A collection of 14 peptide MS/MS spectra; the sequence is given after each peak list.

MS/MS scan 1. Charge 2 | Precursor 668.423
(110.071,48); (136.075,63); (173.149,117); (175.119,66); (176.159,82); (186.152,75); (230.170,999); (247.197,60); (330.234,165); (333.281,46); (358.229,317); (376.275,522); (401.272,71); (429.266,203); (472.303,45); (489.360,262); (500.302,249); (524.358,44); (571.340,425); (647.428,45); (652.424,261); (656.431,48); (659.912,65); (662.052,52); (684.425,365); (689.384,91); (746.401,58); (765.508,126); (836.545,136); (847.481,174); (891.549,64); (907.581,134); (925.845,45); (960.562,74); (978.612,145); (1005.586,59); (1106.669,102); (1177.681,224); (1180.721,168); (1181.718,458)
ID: (+229.16)-QAAAIYLK(+229.16)
Match confidence: secure, 99%
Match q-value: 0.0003
Neutral mass: 1334.831 Da
Fragment ions:
| m/z | ion |
|---|---|
| 136.08 | imm. Y |
| 230.17 | tag ion |
| 330.23 | a1 |
| 358.23 | b1 |
| 376.28 | y1 |
| 401.27 | a2 |
| 429.27 | b2 |
| 472.30 | a3 |
| 489.36 | y2 |
| 500.30 | b3 |
| 571.34 | b4 |
| 652.42 | y3 |
| 656.43 | a5 |
| 659.91 | precursor-17^2 |
| 684.43 | b5 |
| 765.51 | y4 |
| 836.55 | y5 |
| 847.48 | b6 |
| 907.58 | y6 |
| 960.56 | b7 |
| 978.61 | y7 |

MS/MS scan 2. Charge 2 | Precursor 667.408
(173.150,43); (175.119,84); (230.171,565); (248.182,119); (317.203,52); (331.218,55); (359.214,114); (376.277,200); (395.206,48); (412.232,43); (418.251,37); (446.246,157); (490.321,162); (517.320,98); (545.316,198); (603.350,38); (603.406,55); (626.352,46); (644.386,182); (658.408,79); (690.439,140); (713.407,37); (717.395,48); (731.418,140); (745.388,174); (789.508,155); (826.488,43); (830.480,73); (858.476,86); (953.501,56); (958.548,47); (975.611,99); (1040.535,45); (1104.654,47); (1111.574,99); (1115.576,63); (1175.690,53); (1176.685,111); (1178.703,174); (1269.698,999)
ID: (+229.16)-ESVVSINK(+229.16)
Match confidence: secure, 99%
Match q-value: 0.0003
Neutral mass: 1332.801 Da
Fragment ions:
| m/z | ion |
|---|---|
| 230.17 | tag ion |
| 331.22 | a1 |
| 359.21 | b1 |
| 376.28 | y1 |
| 418.25 | a2 |
| 446.25 | b2 |
| 490.32 | y2 |
| 517.32 | a3 |
| 545.32 | b3 |
| 603.41 | y3 |
| 644.39 | b4 |
| 658.41 | precursor-18^2 |
| 690.44 | y4 |
| 713.41 | b5-18 |
| 731.42 | b5 |
| 789.51 | y5 |
| 826.49 | b6-18 |
| 958.55 | b7 |
| 975.61 | y7 |

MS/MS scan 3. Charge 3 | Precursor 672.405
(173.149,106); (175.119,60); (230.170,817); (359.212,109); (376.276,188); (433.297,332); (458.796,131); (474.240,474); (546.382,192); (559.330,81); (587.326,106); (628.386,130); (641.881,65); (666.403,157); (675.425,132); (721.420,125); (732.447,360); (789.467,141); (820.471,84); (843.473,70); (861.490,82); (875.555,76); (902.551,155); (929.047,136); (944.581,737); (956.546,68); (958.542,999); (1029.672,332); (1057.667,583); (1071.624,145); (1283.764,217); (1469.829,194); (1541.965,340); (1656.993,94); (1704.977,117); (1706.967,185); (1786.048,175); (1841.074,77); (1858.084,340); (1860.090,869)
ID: (+229.16)-EDLK(+229.16)LPEGELGK(+229.16)
Match confidence: secure, 99%
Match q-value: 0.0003
Source protein: Eukaryotic translation initiation factor 5A (EIF5A2, A0A8C0PKF4)
Organism: Canis lupus
Neutral mass: 2014.193 Da
Fragment ions:
| m/z | ion |
|---|---|
| 230.17 | tag ion |
| 359.21 | b1 |
| 376.28 | y1 |
| 433.30 | y2 |
| 474.24 | b2 |
| 546.38 | y3 |
| 559.33 | a3 |
| 587.33 | b3 |
| 666.40 | precursor-18^3 |
| 675.43 | y4 |
| 732.45 | y5 |
| 820.47 | b11^2 |
| 843.47 | y6-18 |
| 861.49 | y6 |
| 944.58 | b4 |
| 958.54 | y7 |
| 1029.67 | a5 |
| 1057.67 | b5 |
| 1071.62 | y8 |
| 1283.76 | b7 |
| 1469.83 | b9 |
| 1541.97 | y10 |
| 1656.99 | y11 |

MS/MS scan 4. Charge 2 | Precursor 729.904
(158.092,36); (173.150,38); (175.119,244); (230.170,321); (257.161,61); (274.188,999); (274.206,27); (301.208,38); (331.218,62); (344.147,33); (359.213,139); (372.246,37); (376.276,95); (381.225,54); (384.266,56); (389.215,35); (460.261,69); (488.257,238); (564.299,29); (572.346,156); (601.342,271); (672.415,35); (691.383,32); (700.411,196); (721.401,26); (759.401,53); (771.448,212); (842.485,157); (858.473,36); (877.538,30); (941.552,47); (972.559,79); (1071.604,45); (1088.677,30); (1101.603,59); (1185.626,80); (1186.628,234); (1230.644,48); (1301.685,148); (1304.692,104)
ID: (+229.16)-EELVAAVEDVR
Match confidence: secure, 99%
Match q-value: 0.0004
Neutral mass: 1457.793 Da
Fragment ions:
| m/z | ion |
|---|---|
| 158.09 | y1-17 |
| 175.12 | y1 |
| 230.17 | tag ion |
| 257.16 | y2-17 |
| 274.19 | y2 |
| 331.22 | a1 |
| 344.15 | VED internal |
| 359.21 | b1 |
| 389.22 | y3 |
| 460.26 | a2 |
| 488.26 | b2 |
| 601.34 | b3 |
| 672.42 | a4 |
| 700.41 | b4 |
| 759.40 | y7 |
| 771.45 | b5 |
| 842.49 | b6 |
| 858.47 | y8 |
| 941.55 | b7 |
| 1185.63 | b9 |

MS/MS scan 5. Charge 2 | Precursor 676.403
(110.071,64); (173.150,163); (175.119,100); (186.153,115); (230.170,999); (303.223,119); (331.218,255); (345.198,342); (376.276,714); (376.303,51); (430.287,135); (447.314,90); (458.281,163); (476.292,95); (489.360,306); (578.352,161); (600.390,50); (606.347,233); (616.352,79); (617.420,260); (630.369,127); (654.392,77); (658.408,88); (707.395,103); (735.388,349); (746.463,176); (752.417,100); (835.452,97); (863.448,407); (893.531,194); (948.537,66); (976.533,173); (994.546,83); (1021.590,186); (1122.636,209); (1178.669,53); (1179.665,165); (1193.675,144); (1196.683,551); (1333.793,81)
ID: (+229.16)-TQFEQLK(+229.16)
Match confidence: secure, 99%
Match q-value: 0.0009
Source protein: Plectin (PLEC, A0A8I3N0L9)
Organism: Canis lupus
Neutral mass: 1350.791 Da
Fragment ions:
| m/z | ion |
|---|---|
| 230.17 | tag ion |
| 303.22 | a1 |
| 331.22 | b1 |
| 376.28 | y1 |
| 489.36 | y2 |
| 578.35 | a3 |
| 600.39 | y3-17 |
| 606.35 | b3 |
| 617.42 | y3 |
| 707.40 | a4 |
| 735.39 | b4 |
| 746.46 | y4 |
| 835.45 | a5 |
| 863.45 | b5 |
| 893.53 | y5 |
| 948.54 | a6 |
| 976.53 | b6 |
| 1021.59 | y6 |

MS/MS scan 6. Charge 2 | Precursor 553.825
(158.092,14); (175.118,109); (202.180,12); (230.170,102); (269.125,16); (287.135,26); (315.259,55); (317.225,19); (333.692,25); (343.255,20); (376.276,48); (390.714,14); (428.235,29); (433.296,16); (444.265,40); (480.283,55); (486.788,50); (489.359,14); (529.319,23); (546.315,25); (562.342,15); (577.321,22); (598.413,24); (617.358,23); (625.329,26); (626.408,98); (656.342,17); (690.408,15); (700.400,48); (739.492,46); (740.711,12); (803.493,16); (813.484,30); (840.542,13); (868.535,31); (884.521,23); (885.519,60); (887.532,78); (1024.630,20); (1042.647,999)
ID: (+229.16)-LM(+15.99)SLIER
Match confidence: probable, 90%
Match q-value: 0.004
Source protein: Farnesyl pyrophosphate synthase (FDPS, A0A8C0PL88)
Organism: Canis lupus
Neutral mass: 1105.635 Da
Fragment ions:
| m/z | ion |
|---|---|
| 158.09 | y1-17 |
| 175.12 | y1 |
| 230.17 | tag ion |
| 287.14 | y2-17 |
| 315.26 | a1 |
| 343.26 | b1 |
| 577.32 | b3 |
| 617.36 | y5 |
| 626.41 | b4-64 |
| 690.41 | b4 |
| 700.40 | y6-64 |
| 739.49 | b5-64 |
| 803.49 | b5 |
| 868.54 | b6-64 |

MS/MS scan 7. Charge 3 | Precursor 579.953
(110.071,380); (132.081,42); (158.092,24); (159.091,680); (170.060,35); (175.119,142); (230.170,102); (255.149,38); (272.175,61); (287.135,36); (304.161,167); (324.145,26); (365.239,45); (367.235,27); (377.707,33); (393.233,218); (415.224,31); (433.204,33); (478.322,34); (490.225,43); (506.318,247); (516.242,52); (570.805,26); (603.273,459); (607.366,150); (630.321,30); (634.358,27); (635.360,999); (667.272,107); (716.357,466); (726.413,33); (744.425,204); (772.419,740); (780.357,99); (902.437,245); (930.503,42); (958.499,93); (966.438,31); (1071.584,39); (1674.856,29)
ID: (+229.16)-YLEHWLSM(+15.99)EER
Match confidence: secure, 99%
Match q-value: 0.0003
Source protein: Phosphoenolpyruvate carboxykinase [GTP], mitochondrial (PCK2, A0A8P0TCH6)
Organism: Canis lupus
Neutral mass: 1736.837 Da
Fragment ions:
| m/z | ion |
|---|---|
| 110.07 | imm. H |
| 158.09 | y1-17 |
| 159.09 | imm. W |
| 175.12 | y1 |
| 230.17 | tag ion |
| 287.14 | y2-17 |
| 304.16 | y2 |
| 324.15 | HW internal |
| 365.24 | a1 |
| 377.71 | b4-18^2 |
| 393.23 | b1 |
| 433.20 | y3 |
| 478.32 | a2 |
| 506.32 | b2 |
| 516.24 | y4-64 |
| 570.81 | b7-18^2 |
| 603.27 | y5-64 |
| 607.37 | a3 |
| 635.36 | b3 |
| 667.27 | y5 |
| 716.36 | y6-64 |
| 744.43 | a4 |
| 772.42 | b4 |
| 780.36 | y6 |
| 902.44 | y7-64 |
| 930.50 | a5 |
| 958.50 | b5 |
| 966.44 | y7 |
| 1071.58 | b6 |

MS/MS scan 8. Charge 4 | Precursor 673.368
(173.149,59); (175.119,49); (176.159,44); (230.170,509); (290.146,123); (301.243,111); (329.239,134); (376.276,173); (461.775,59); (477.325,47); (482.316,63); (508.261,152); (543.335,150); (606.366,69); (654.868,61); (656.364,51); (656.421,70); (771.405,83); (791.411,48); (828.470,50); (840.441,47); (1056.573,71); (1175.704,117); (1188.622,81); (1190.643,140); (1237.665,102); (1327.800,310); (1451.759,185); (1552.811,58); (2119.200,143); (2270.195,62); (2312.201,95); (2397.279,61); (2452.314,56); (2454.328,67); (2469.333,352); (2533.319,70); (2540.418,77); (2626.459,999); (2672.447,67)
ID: (+229.16)-YDGK(+229.16)WEVDEM(+15.99)K(+229.16)ETK(+229.16)
Match confidence: secure, 99%
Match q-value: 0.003
Source protein: Calnexin (CANX, P24643)
Organism: Canis lupus
Neutral mass: 2689.443 Da
Fragment ions:
| m/z | ion |
|---|---|
| 230.17 | tag ion |
| 376.28 | y1 |
| 461.78 | b4^2 |
| 477.33 | y2 |
| 482.32 | y4^2 |
| 508.26 | b2 |
| 606.37 | y3 |
| 1175.70 | y6-64 |
| 1237.67 | b6 |
| 1451.76 | b8 |
| 2119.20 | y12-64 |

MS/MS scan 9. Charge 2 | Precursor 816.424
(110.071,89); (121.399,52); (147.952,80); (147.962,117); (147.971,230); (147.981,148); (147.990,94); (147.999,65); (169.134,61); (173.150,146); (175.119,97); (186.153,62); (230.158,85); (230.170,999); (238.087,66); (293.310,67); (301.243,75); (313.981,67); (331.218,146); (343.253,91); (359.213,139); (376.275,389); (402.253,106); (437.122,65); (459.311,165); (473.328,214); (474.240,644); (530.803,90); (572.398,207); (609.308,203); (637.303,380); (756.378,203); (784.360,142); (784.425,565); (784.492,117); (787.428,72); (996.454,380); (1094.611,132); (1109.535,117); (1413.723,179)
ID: (+229.16)-EDYFPDLM(+15.99)K(+229.16)
Match confidence: secure, 99%
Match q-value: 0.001
Source protein: Actin-histidine N-methyltransferase (SETD3, E2RBS6)
Organism: Canis lupus
Neutral mass: 1630.833 Da
Fragment ions:
| m/z | ion |
|---|---|
| 230.17 | tag ion |
| 331.22 | a1 |
| 359.21 | b1 |
| 376.28 | y1 |
| 459.31 | y2-64 |
| 474.24 | b2 |
| 572.40 | y3-64 |
| 609.31 | a3 |
| 637.30 | b3 |
| 784.43 | precursor-64^2 |
| 996.45 | b6 |
| 1094.61 | y7-64 |
| 1109.54 | b7 |

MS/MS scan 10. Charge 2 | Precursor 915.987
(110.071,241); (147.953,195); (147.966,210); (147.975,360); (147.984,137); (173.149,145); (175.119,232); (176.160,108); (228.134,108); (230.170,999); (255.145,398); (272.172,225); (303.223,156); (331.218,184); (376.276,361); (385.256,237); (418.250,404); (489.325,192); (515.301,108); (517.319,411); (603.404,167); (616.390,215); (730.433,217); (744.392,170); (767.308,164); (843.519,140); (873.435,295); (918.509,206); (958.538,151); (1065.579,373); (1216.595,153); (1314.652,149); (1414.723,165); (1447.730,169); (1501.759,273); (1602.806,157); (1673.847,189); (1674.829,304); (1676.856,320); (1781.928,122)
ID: (+229.16)-TSVVNLDETEELPR
Match confidence: secure, 99%
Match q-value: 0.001
Neutral mass: 1829.959 Da
Fragment ions:
| m/z | ion |
|---|---|
| 175.12 | y1 |
| 230.17 | tag ion |
| 255.15 | y2-17 |
| 272.17 | y2 |
| 303.22 | a1 |
| 331.22 | b1 |
| 385.26 | y3 |
| 418.25 | b2 |
| 489.33 | a3 |
| 517.32 | b3 |
| 616.39 | b4 |
| 730.43 | b5 |
| 744.39 | y6 |
| 843.52 | b6 |
| 873.44 | y7 |
| 958.54 | b7 |
| 1314.65 | y11 |

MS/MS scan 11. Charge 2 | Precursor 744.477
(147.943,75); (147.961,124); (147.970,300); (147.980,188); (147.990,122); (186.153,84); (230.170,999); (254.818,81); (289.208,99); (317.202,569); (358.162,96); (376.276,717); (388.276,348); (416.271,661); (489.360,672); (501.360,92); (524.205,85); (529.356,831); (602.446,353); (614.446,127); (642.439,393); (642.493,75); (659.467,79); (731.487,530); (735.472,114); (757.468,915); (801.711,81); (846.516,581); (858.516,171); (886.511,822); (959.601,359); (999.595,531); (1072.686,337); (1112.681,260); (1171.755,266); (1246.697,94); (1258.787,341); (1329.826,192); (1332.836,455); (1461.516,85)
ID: (+229.16)-SVLLDEILK(+229.16)
Match confidence: secure, 99%
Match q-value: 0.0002
Source protein: WD repeat-containing protein 35 (WDR35, A0A8C0NEL5)
Organism: Canis lupus
Neutral mass: 1486.939 Da
Fragment ions:
| m/z | ion |
|---|---|
| 230.17 | tag ion |
| 289.21 | a1 |
| 317.20 | b1 |
| 358.16 | LDE internal |
| 376.28 | y1 |
| 388.28 | a2 |
| 416.27 | b2 |
| 489.36 | y2 |
| 501.36 | a3 |
| 529.36 | b3 |
| 602.45 | y3 |
| 614.45 | a4 |
| 642.44 | b4 |
| 731.49 | y4 |
| 735.47 | precursor-18^2 |
| 757.47 | b5 |
| 846.52 | y5 |
| 858.52 | a6 |
| 886.51 | b6 |
| 959.60 | y6 |
| 999.60 | b7 |
| 1072.69 | y7 |
| 1112.68 | b8 |
| 1171.76 | y8 |

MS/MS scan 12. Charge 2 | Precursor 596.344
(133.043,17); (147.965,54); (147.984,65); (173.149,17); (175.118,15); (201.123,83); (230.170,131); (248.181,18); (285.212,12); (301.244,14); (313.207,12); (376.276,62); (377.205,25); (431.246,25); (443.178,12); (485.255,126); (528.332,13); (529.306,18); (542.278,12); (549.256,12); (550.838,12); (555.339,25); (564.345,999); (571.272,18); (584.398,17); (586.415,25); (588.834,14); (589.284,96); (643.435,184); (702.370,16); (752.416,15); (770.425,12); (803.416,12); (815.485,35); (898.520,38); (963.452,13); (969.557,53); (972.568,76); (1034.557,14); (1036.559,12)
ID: (+229.16)-M(+15.99)GDGPLK(+229.16)
Match confidence: probable, 90%
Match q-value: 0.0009
Neutral mass: 1190.673 Da
Fragment ions:
| m/z | ion |
|---|---|
| 230.17 | tag ion |
| 376.28 | y1 |
| 377.21 | b1 |
| 485.26 | b3-64 |
| 542.28 | b4-64 |
| 549.26 | b3 |
| 564.35 | precursor-64^2 |
| 586.42 | y3 |
| 643.44 | y4 |
| 752.42 | b6-64 |
| 815.49 | y6 |

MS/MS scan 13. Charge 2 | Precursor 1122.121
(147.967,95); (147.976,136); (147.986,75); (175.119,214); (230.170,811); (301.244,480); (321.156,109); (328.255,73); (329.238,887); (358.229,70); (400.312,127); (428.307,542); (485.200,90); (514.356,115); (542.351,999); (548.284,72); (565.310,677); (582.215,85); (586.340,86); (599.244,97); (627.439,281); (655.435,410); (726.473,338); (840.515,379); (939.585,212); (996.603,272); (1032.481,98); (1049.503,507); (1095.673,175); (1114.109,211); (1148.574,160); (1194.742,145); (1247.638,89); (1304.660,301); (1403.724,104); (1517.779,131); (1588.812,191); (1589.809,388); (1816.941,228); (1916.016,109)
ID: (+229.16)-VVNIANVGVVPSGQDNIYR
Match confidence: secure, 99%
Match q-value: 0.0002
Source protein: AP-3 complex subunit beta-1 (AP3B1, Q7YRF1)
Organism: Canis lupus
Neutral mass: 2242.227 Da
Fragment ions:
| m/z | ion |
|---|---|
| 175.12 | y1 |
| 230.17 | tag ion |
| 301.24 | a1 |
| 321.16 | y2-17 |
| 329.24 | b1 |
| 400.31 | a2 |
| 428.31 | b2 |
| 485.20 | PSGQD internal |
| 514.36 | a3 |
| 542.35 | b3 |
| 548.28 | y4-17 |
| 565.31 | y4 |
| 599.24 | PSGQDN internal |
| 627.44 | a4 |
| 655.44 | b4 |
| 726.47 | b5 |
| 840.52 | b6 |
| 939.59 | b7 |
| 996.60 | b8 |
| 1032.48 | y9-17 |
| 1049.50 | y9 |
| 1095.67 | b9 |
| 1148.57 | y10 |
| 1194.74 | b10 |
| 1247.64 | y11 |
| 1304.66 | y12 |
| 1403.72 | y13 |
| 1517.78 | y14 |
| 1588.81 | y15 |

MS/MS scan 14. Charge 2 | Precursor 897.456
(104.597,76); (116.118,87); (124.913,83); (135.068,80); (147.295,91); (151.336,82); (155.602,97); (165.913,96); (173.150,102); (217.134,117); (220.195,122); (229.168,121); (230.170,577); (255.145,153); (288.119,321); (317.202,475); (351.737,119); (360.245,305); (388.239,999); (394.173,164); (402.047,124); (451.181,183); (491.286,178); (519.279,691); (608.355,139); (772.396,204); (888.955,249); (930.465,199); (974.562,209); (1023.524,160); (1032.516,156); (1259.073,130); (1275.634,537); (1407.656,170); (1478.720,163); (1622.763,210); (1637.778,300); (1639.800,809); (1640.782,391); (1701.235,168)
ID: (+229.16)-SAMPFTASPASSSAPR
Match confidence: probable, 90%
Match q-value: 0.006
Neutral mass: 1792.897 Da
Fragment ions:
| m/z | ion |
|---|---|
| 230.17 | tag ion |
| 255.15 | y2-17 |
| 317.20 | b1 |
| 360.25 | a2 |
| 388.24 | b2 |
| 491.29 | a3 |
| 519.28 | b3 |
| 772.40 | y8 |
| 930.47 | y10 |
| 1275.63 | y13 |

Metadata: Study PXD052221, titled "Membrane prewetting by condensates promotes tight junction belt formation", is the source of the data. Derived from Canis lupus familiaris. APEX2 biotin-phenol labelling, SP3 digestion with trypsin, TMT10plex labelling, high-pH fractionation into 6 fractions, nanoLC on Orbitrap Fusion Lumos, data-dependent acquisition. Proteins were proteolysed with trypsin. Data acquired on Orbitrap Fusion Lumos.